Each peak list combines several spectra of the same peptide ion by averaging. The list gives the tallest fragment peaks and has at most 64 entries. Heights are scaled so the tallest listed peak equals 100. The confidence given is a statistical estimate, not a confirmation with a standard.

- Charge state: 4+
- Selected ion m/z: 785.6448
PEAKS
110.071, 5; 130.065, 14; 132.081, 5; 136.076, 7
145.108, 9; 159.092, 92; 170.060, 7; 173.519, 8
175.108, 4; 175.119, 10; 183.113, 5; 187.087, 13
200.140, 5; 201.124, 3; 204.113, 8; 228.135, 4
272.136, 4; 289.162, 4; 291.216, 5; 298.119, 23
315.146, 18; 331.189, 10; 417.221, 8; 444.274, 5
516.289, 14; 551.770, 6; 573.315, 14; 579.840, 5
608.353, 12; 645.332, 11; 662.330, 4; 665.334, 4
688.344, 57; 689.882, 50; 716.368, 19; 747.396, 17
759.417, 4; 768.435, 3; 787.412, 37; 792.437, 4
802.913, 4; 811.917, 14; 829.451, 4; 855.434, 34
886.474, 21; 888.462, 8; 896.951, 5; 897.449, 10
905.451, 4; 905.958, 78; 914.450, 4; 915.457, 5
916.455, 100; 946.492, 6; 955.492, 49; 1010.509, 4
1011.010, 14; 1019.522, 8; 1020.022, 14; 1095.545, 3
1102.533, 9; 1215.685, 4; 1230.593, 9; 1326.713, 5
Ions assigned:
136.08,immonium Y
145.11,cleaved tag
159.09,immonium W
175.12,y1
183.11,int VT-H2O
200.14,int QV-CO
201.12,int VT
228.14,int QV
272.14,y2-NH3
289.16,y2
315.15,int WQ
331.19,b1
417.22,y3
444.27,b2
516.29,y4
573.32,b3
579.84,y9^2+
608.35,y10^2+
645.33,y5
688.34,b4
689.88,y11^2+
716.37,y6
747.40,y12^2+
759.42,a5
787.41,b5
802.91,y13-H2O^2+
811.92,y13^2+
829.45,y7
855.43,y14^2+
886.47,y8
888.46,a6
896.95,y15-H2O^2+
897.45,y15-NH3^2+
905.96,y15^2+
916.46,b6
946.49,y16-H2O^2+
955.49,y16^2+
1010.51,y17-H2O^2+
1011.01,y17-NH3^2+
1019.52,y17^2+
1020.02,y17^2+ M+1
1102.53,b7
1215.69,y10
1230.59,b8
Candidate: [+144.1021]-WLEDVEWQVTSEDYGK[+144.1021]GLAEVQNR
Reliability: 99%
Theoretical neutral mass: 3138.5502 Da | Share of listed intensity explained: 86% | Bonds covered: 23 of 23 | Order taken from the database: none

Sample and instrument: The sample is from Plasmodium falciparum. Fragmentation was carried out by HCD.